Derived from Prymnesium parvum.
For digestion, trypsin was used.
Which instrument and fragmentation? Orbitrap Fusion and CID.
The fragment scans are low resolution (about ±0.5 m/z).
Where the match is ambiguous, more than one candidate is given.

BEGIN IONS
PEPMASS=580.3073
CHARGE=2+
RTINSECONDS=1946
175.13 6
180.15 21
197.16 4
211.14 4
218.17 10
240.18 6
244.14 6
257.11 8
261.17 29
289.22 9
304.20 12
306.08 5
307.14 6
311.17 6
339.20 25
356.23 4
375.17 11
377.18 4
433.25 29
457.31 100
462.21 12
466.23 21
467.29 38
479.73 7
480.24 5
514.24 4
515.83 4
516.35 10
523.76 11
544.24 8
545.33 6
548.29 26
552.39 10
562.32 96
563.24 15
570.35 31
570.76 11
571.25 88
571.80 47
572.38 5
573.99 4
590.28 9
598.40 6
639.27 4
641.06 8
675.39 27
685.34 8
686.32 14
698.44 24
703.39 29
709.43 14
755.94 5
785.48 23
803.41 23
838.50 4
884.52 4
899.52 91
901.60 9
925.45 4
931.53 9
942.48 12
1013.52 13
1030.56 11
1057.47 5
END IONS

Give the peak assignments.
* 457.31 = y4
* 544.24 = y5
* 899.52 = y9
* 703.39 = b7
* 1013.52 = b10
* 356.23 = b3-H2O
* 598.40 = b6-H2O
* 685.34 = b7-H2O
* 686.32 = b7-NH3
* 675.39 = a7
* 261.17 = b2 or y2
* 571.25 = p-H2O^2

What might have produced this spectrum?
{"M(ox)LLANGSPVNK": "99%"}

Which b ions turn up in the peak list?
b7 and b10.